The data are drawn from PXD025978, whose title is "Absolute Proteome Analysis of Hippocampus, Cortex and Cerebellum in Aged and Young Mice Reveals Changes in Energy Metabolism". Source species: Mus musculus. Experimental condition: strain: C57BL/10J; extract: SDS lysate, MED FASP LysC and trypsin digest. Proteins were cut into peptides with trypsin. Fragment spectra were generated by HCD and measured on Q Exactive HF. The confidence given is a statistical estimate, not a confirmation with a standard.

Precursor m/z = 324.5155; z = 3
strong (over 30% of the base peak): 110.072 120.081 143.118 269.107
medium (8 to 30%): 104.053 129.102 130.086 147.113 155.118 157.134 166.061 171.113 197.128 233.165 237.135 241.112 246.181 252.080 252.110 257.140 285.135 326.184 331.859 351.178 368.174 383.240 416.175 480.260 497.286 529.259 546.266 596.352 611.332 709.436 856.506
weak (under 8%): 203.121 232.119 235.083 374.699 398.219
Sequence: QLALDHFK
ID confidence: 90%
Chemical formula: C45H70N12O12 | Theoretical neutral mass: 970.5236 Da | Error: +1.1 ppm | Explained intensity: 29% | From protein: Atlastin-3 (Atl3, Q91YH5) | Residues: 392-399 | Neutral mass: 970.525 Da | Order not shown by the fragments: Q1-L4, D5-F7
Annotation:
m/z 110.072: imm H
m/z 120.081: imm F
m/z 129.102: y1-H2O
m/z 130.086: y1-NH3
m/z 147.113: y1
m/z 546.266: y4